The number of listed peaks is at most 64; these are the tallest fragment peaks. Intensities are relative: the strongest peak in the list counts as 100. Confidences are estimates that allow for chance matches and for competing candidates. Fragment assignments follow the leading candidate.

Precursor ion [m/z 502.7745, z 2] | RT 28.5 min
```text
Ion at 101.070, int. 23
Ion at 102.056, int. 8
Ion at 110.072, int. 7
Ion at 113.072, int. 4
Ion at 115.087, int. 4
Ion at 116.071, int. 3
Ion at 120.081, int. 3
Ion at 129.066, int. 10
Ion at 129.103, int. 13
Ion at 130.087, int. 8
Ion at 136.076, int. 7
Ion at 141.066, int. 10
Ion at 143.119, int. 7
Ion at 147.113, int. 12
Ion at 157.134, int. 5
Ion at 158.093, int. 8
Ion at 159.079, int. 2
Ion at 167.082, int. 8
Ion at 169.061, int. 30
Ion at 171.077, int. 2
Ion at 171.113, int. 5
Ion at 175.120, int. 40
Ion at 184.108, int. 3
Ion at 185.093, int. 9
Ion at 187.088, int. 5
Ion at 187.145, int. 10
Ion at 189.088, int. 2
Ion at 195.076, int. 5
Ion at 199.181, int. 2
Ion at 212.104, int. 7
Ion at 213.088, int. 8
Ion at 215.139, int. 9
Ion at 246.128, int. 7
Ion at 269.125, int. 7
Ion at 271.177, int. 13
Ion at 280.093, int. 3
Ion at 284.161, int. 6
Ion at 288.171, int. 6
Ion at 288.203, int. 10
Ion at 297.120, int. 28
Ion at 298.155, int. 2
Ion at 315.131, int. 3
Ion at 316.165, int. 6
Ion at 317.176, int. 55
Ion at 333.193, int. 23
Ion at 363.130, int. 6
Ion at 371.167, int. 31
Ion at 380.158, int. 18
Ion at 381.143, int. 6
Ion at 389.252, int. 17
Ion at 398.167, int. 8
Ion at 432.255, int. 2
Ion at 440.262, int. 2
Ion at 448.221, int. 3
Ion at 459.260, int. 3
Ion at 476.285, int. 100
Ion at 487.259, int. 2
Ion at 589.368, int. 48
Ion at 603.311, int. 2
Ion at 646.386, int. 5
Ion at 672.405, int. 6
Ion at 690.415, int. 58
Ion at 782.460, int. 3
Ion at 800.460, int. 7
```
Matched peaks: y4 (476.285) | y6 (690.415) | y5 (589.368) | y1 (175.120) | b2-H2O (169.061) | b3-H2O (297.120) | imm. Q (101.070) | y3 (389.252) | y2-NH3 (271.177) | y2 (288.203) | int. TL-CO (187.145) | int. TL (215.139) | a1 (102.056) | y1-NH3 (158.093) | b4-H2O (398.167) | y7-H2O (800.460) | y6-H2O (672.405) | y4-NH3 (459.260) | b3 (315.131) | int. ST (189.088) | a2 (159.079) | int. ST-H2O (171.077)
Best candidate: EGQTLSTLR
Estimated probability: 70%
Alternative assignments: EGQTLSTIR 25%
Observed mass: 1003.534 Da

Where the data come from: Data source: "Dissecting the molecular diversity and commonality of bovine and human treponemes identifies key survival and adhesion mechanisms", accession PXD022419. Experimental condition: material: cell pellet. The proteins were cleaved with trypsin. The measurements were made on Q Exactive.